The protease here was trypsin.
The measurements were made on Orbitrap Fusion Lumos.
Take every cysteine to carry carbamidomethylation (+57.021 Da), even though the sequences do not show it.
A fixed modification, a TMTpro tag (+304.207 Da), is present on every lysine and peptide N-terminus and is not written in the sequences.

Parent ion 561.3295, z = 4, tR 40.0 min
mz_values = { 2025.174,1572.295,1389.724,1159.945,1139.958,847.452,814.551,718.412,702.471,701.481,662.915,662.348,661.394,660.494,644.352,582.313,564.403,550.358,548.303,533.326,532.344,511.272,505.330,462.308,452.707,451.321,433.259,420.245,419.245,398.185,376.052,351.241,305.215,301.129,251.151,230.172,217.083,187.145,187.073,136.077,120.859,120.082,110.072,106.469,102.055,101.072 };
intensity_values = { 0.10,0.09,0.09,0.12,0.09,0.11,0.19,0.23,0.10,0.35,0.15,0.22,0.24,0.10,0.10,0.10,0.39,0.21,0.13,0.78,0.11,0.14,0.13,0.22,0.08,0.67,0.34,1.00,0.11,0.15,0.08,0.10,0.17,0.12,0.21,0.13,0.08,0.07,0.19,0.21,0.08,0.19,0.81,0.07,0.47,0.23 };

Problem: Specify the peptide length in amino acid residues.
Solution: 14 residues long.

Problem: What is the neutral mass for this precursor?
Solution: Neutral mass: 2241.289 Da; formula: (m/z − 1.00728) × 4.

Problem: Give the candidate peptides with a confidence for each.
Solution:
- DLQGEAPYHLLHLK - 0.99

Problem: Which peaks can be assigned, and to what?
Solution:
  101.072 immonium Q
  102.055 immonium E
  110.072 immonium H
  136.077 immonium Y
  187.073 GE internal
  251.151 HL internal
  301.129 YH internal
  305.215 cleaved tag
  351.241 y(3)^2
  398.185 PYH internal
  420.245 b(1)
  451.321 y(1)
  505.330 a(2)
  511.272 PYHL internal
  533.326 b(2)
  564.403 y(2)
  644.352 b(3)-17
  661.394 b(3)
  662.915 y(8)^2
  701.481 y(3)
  718.412 b(4)
  814.551 y(4)
  847.452 b(5)

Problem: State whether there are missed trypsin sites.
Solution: Zero.

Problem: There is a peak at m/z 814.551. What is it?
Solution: Identity of m/z 814.551: y(4) - the last 4 residues (LHLK), charge 1+.

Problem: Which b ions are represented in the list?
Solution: b1, b2, b3, b4 and b5.

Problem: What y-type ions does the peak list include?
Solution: y1, y2, y3, y4 and y8.